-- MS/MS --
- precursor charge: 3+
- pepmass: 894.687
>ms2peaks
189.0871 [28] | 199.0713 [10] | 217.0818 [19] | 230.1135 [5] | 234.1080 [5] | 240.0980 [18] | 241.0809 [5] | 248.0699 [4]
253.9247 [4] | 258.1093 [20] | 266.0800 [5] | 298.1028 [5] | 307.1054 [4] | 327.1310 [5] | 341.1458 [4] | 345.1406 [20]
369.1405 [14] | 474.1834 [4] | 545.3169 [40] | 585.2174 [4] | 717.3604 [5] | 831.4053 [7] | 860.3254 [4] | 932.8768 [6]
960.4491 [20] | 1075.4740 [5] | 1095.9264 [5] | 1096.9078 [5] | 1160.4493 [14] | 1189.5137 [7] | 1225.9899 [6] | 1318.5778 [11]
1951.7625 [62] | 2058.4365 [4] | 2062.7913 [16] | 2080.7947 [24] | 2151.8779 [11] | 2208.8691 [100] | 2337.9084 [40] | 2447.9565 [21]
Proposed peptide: SEQEGAESC(cam)EQEENDENGDGGQRK [secure]
Mods: carbamidomethylation on C9
Molecular formula: C100H156N34O51S
Calculated monoisotopic mass: 2681.0379 Da
Intensity explained: 89%
Bonds covered: 14 of 23
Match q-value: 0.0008
Source protein: Protein CDV3 homolog (NEMVEDRAFT_v1g244991, A7SFV4)
Measured neutral mass: 2681.039 Da
Order taken from the database: S1-E2, C9-E12, G18-D19, G20-K24
Labelled peaks:
a2	189.09
b2-H2O	199.07
b2	217.08
int EQ-CO	230.11
int EQ-H2O	240.10
int SC(cam)	248.07
int EQ	258.11
b3-H2O	327.13
b3	345.14
b4	474.18
y5	545.32
b6-NH3	585.22
y7	717.36
y8	831.41
y16^2	932.88
y9	960.45
y10	1075.47
y20-H2O^2	1095.93
y21-H2O^2	1160.45
y11	1189.51
y12	1318.58
y17	1951.76
y18-H2O	2062.79
y18	2080.79
y19	2151.88
y20	2208.87
y21	2337.91
y22-H2O	2447.96

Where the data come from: Organism(s): Nematostella vectensis. The digesting enzyme was trypsin. These spectra were measured on Q Exactive. Multiply charged fragments may be listed at their singly charged m/z, since the data were charge-deconvoluted.